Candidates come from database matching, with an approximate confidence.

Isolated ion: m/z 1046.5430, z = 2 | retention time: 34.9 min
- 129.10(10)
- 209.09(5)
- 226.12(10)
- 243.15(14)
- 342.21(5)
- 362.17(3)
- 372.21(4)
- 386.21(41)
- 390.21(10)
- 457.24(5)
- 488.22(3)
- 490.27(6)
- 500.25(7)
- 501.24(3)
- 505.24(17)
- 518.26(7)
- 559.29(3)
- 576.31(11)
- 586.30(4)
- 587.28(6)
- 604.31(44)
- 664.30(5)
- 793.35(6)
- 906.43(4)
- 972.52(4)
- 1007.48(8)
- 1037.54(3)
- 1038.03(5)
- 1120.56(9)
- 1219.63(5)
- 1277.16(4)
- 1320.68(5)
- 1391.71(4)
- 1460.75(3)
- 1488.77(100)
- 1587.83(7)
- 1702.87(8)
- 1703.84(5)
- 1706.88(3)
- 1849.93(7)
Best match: NKFDVPATVLTIEYDPNR
Est. probability: 99%
PTMs: none | Formula: C94H146N24O30 | Monoisotopic mass: 2091.0637 Da | From protein: Large ribosomal subunit protein uL2 (rplB, B2UMT7) | Position in protein: 70-87 | Taxon: Akkermansia muciniphila | Stretches of unproven order: N1-K2, P16-R18
Labelled peaks:
- 129.10(10) ?
- 209.09(5) ?
- 226.12(10) b2-17
- 243.15(14) b2
- 342.21(5) ?
- 362.17(3) int. FDV
- 372.21(4) b3-18
- 386.21(41) y3
- 390.21(10) b3
- 457.24(5) ?
- 488.22(3) b4-17
- 490.27(6) int. KFDV
- 500.25(7) ?
- 501.24(3) y4
- 505.24(17) b4
- 518.26(7) ?
- 559.29(3) ?
- 576.31(11) a5
- 586.30(4) b5-18
- 587.28(6) b5-17
- 604.31(44) b5
- 664.30(5) y5
- 793.35(6) y6
- 906.43(4) y7
- 972.52(4) b9
- 1007.48(8) y8
- 1037.54(3) precursor-18^2
- 1038.03(5) precursor-17^2
- 1120.56(9) y9
- 1219.63(5) y10
- 1277.16(4) ?
- 1320.68(5) y11
- 1391.71(4) y12
- 1460.75(3) ?
- 1488.77(100) y13
- 1587.83(7) y14
- 1702.87(8) y15
- 1703.84(5) ?
- 1706.88(3) b15
- 1849.93(7) y16

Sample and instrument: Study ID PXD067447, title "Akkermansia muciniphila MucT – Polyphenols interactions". Material from Akkermansia muciniphila ATCC BAA-835 was analysed. Sample details: strain: MucT (ATCC BAA-835); material: cells; medium: basal medium; treatment: vehicle control; time: 21 h. Proteolytic enzyme: trypsin. The fragmentation method was HCD, and the measurements were made on Orbitrap Exploris 480.